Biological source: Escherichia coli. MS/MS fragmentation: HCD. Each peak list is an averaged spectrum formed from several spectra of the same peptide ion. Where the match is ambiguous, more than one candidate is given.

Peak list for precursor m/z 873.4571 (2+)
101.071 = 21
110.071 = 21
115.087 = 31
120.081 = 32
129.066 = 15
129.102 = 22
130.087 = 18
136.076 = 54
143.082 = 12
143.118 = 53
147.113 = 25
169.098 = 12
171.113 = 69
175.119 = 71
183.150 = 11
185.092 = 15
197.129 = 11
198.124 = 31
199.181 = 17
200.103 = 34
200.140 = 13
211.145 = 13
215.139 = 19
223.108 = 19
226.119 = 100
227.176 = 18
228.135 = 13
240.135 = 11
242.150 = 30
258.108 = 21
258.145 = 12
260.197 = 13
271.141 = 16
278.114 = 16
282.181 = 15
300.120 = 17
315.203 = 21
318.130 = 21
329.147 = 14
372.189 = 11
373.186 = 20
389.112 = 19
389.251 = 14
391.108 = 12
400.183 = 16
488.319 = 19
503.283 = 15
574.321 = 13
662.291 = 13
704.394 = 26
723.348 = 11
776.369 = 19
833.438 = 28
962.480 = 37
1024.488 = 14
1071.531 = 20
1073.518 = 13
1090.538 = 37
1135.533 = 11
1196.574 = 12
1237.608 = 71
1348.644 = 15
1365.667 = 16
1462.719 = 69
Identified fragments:
ion	m/z
y1	175.119
y3	389.251
y4	488.319
y6	704.394
y7	833.438
y8	962.480
y9	1090.538
y10	1237.608
y11	1365.667
y12	1462.719
b2	171.113
y9-NH3	1073.518
y11-NH3	1348.644
y12-NH3++	723.348
a2	143.118
internal PQF	373.186
imm(Q)	101.071
imm(F)	120.081
Candidate peptides: {"AVIPQFQEESEVTIR": 0.99}
Mods: none
Monoisotopic mass: 1744.8996 Da
Explained intensity: 41%
Source protein: Endoribonuclease YbeY (ybeY, P0A898)
Residues the ladder does not order: A1-V2, S10-E11, T13-I14